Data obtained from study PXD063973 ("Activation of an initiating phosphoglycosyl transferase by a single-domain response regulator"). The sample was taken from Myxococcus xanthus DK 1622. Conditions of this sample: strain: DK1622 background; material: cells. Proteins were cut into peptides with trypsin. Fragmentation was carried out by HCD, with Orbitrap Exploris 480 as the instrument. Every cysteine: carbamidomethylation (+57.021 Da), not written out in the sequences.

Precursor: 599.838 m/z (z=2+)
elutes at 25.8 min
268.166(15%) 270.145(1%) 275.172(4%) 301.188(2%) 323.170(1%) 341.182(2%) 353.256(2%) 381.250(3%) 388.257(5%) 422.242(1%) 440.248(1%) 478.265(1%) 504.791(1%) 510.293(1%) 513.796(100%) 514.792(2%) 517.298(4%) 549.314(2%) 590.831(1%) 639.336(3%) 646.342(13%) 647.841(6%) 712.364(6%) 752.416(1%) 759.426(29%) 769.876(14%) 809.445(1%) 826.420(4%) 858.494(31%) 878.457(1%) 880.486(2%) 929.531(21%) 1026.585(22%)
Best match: TAPAVLEELGAK (99%)
PTMs: none
Calculated mass: 1197.6605 Da
Explained intensity: 86%
Bonds covered: 9 of 11
Protein match: Phosphoglucosamine mutase (glmM, Q1D498)
Species: Myxococcus xanthus
Precursor neutral mass: 1197.661 Da
Order taken from the database: G10-K12
Peak annotations: y3 at 275.172, y4 at 388.257, y5 at 517.298, y6 at 646.342, y7 at 759.426, y8 at 858.494, y9 at 929.531, y10 at 1026.585, y10++ at 513.796, y11++ at 549.314, b3 at 270.145, b4 at 341.182, b5 at 440.248, y10-H2O++ at 504.791, b4-H2O at 323.170, b5-H2O at 422.242, p-H2O++ at 590.831, internal PAV at 268.166, internal PAVL at 381.250, internal PAVLE at 510.293, internal PAVLEE at 639.336